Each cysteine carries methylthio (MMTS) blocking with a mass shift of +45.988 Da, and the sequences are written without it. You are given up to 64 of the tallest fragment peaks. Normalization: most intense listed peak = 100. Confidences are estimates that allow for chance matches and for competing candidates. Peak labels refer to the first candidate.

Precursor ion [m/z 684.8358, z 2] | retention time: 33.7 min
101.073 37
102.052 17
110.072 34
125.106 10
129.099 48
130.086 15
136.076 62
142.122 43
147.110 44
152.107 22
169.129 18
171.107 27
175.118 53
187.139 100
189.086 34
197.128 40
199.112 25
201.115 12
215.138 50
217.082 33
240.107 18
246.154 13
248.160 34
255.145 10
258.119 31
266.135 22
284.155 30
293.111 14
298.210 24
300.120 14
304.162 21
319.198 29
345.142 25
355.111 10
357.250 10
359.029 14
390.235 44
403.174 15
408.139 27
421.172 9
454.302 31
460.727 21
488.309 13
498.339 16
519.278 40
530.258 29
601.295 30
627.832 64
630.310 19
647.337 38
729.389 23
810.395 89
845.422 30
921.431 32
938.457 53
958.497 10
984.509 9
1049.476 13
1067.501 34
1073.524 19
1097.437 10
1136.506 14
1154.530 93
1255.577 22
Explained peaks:
ion	m/z
y1-NH3	130.086
immonium Y	136.076
internal TS	189.086
b2-H2O	197.128
b2	215.138
internal SE	217.082
y2	248.160
y3	319.198
internal SEQ	345.142
y4	390.235
internal EQY	421.172
y8-H2O^2	460.727
y5	519.278
y6-NH3	630.310
y6	647.337
y7	810.395
y8-NH3	921.431
y8	938.457
y9	1067.501
y10	1154.530
y11	1255.577
Sequence: LTSEQYQEAATK
Match probability: 99%
Error: +0.1 ppm; Explained intensity: 43%; Cleavages seen: 10 of 11; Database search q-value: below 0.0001; Order not fixed by the main ion series: T11-K12

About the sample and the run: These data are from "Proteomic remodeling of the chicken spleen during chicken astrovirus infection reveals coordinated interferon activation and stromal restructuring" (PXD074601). Source organism: Gallus gallus. The sample: strain: specific-pathogen-free White Leghorn; material: spleen; time: 4 days post-infection. Proteolysis: trypsin. What were the spectra measured on? Q Exactive.